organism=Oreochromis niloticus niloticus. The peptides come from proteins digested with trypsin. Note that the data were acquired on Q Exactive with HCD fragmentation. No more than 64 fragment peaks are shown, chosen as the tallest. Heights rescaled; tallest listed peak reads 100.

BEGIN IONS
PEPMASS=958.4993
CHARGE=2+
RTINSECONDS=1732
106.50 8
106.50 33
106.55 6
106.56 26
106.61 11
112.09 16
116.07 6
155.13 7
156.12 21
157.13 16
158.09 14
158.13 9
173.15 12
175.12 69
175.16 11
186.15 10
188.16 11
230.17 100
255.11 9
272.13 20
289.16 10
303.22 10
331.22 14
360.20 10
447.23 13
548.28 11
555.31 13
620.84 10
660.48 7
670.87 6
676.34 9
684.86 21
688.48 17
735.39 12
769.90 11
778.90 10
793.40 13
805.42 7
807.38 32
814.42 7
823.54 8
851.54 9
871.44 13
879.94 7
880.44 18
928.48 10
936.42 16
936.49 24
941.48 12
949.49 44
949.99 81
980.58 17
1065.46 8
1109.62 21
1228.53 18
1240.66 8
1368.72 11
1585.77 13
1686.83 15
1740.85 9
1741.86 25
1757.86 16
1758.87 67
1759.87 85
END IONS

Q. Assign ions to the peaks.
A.
y1+ +R: 175.12
y2+ +N: 289.16
y3+ +A: 360.20
y4+ +S: 447.23
y5+ +T: 548.28
y6+ +Q: 676.34
y7+ +M: 807.38
y8+ +E: 936.42
y9+ +E: 1065.46
y10+ +Y: 1228.53
y11+ +K(tmt): 1585.77
y11++: 793.40
b1+ +(tmt)-T: 331.22
b2+ +K(tmt): 688.48
b3+ +Y: 851.54
b4+ +E: 980.58
b5+ +E: 1109.62
b6+ +M: 1240.66
b6++: 620.84
b7+ +Q: 1368.72
b7++: 684.86
b8++ +T: 735.39
b9++ +S: 778.90
b10++ +A: 814.42
b11++ +N: 871.44
y1-NH3+: 158.09
y2-NH3+: 272.13
b9-H2O++: 769.90
b10-H2O++: 805.42
a1+: 303.22
a2+: 660.48
a3+: 823.54
parent-H2O++: 949.49
parent-NH3++: 949.99
R-NH3 immonium: 112.09
cleaved tag: 230.17

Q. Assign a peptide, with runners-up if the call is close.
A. {"(tmt)-TK(tmt)YEEMQTSANR": "99%"}

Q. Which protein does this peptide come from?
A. Keratin 8 (krt8, I3JRI8), residues 305 to 316.